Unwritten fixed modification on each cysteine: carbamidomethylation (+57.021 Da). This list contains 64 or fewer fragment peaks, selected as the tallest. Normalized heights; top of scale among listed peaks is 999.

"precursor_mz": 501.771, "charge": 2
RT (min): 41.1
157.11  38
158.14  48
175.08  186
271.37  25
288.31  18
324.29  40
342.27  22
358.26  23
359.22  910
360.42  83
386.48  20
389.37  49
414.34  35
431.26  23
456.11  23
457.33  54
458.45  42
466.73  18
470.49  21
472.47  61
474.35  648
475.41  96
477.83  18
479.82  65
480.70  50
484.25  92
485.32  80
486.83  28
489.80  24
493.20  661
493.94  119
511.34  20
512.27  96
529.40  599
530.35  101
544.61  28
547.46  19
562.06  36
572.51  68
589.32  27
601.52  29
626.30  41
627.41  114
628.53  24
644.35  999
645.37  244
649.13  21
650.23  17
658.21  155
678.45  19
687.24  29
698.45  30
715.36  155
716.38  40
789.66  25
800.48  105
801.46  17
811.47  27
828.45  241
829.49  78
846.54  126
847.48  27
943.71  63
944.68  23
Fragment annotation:
* 644.35 = b6
* 359.22 = y3
* 493.20 = p-H2O^2+
* 474.35 = y4
* 529.40 = b5
* 645.37 = b6 13C
* 828.45 = b8
* 175.08 = y1
* 715.36 = b7
* 846.54 = y8
* 627.41 = b6-NH3
* 800.48 = a8
* 530.35 = b5 13C
* 512.27 = b5-NH3
* 475.41 = y4 13C
* 457.33 = y4-NH3
* 158.14 = y1-NH3
* 626.30 = b6-H2O
* 716.38 = b7 13C
* 157.11 = y1-H2O
* 414.34 = b4
* 698.45 = b7-NH3
* 847.48 = y8 13C
* 811.47 = b8-NH3
* 589.32 = y5
* 628.53 = b6-NH3 13C
* 342.27 = y3-NH3
* 511.34 = b5-H2O
* 288.31 = y2
Candidates: {"RGSLDDALR": "very high"}
Mods: none; Bond coverage: 6 of 8; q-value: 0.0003; Source protein: Protein FixA (GGE66_006463, A0A7X0DX25); Residues: 193-201; Taxon: Rhizobium leguminosarum; Observed mass: 1001.527 Da

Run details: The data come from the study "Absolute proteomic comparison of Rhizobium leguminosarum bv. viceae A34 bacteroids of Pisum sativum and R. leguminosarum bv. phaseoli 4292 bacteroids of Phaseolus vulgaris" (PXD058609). Peptides were produced with trypsin as the protease. MS instrument: LTQ Orbitrap | fragmentation: CID. The fragment scans are low resolution (about ±0.5 m/z).